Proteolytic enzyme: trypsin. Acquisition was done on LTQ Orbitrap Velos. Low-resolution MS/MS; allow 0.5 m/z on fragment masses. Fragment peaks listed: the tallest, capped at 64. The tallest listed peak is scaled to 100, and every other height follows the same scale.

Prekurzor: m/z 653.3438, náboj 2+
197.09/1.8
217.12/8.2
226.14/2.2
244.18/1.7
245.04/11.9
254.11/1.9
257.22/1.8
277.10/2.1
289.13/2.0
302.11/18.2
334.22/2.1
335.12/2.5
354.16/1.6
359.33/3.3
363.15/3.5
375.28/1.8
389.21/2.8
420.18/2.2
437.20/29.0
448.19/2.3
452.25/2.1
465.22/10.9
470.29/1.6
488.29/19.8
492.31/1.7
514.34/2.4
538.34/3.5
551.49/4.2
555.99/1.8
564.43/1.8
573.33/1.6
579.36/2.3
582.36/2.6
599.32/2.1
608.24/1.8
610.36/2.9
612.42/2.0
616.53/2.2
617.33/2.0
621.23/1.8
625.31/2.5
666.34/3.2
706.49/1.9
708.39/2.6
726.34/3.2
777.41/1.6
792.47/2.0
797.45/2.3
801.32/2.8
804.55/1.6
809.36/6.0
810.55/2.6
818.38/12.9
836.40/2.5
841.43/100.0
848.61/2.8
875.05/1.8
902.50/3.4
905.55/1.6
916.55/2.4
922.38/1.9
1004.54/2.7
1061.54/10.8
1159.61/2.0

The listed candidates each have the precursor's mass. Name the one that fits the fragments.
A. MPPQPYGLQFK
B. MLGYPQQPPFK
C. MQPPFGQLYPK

Which one? B, MLGYPQQPPFK. Ion types: b and y; matched: 2 for A, 10 for B and 2 for C.

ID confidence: very strong, 99%
Peak assignments:
841.43 → y7
437.20 → a4
488.29 → y4
302.11 → b3
818.38 → b7
245.04 → b2
465.22 → b4
1061.54 → y9
217.12 → a2
726.34 → y6-H2O
801.32 → b7-NH3
1004.54 → y8
448.19 → b4-NH3
599.32 → y5-NH3
277.10 → y2-NH3